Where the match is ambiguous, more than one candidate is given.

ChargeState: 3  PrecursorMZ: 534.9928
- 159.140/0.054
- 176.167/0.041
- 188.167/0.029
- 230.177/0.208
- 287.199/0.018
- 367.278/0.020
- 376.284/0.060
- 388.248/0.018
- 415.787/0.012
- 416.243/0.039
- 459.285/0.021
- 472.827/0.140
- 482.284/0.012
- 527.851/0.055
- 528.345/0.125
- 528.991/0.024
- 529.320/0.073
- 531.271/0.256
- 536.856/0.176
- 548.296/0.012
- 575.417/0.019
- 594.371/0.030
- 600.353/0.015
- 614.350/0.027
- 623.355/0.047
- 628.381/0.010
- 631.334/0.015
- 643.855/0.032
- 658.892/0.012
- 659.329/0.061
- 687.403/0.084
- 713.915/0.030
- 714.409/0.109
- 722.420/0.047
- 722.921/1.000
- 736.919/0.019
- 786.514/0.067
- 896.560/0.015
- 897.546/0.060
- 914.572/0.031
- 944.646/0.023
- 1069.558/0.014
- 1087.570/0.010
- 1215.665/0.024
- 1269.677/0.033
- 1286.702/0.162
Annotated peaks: 287.199 [b1], 367.278 [y2 2+], 376.284 [y1], 388.248 [a2], 415.787 [y3-NH3 2+], 416.243 [b2], 472.827 [y4 2+], 528.345 [y5-NH3 2+], 528.991 [prec-H2O 3+], 529.320 [prec-NH3 3+], 531.271 [b3], 536.856 [y5 2+], 594.371 [y6 2+], 614.350 [b7 2+], 631.334 [a4], 658.892 [y7 2+], 659.329 [b4], 944.646 [y4]
First choice: [TMT6plex]-GEDQPNK[TMT6plex]K[TMT6plex]
Conf.: confident, 99%
Mods: a TMT 6/10/11-plex tag on the N-terminus, a TMT 6/10/11-plex tag on K7 and a TMT 6/10/11-plex tag on K8; Formula: C61[13C]12H122N15[15N]3O21; Error: +13.7 ppm; Cleavages seen: 6 of 7; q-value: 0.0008; Source protein: Fructose-bisphosphate aldolase class 2 (fbaA, P0AB72); Residues: 320-327; Organism: Escherichia coli; Measured neutral mass: 1601.957 Da; Order not shown by the fragments: P5-N6

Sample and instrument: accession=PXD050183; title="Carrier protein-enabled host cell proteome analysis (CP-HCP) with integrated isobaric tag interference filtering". Biological source: Escherichia coli. Conditions of this sample: strain: DH5-alpha; material: cell lysate digest; medium: LB broth. Peptides were produced with trypsin as the protease. Acquisition: HCD on Orbitrap Fusion.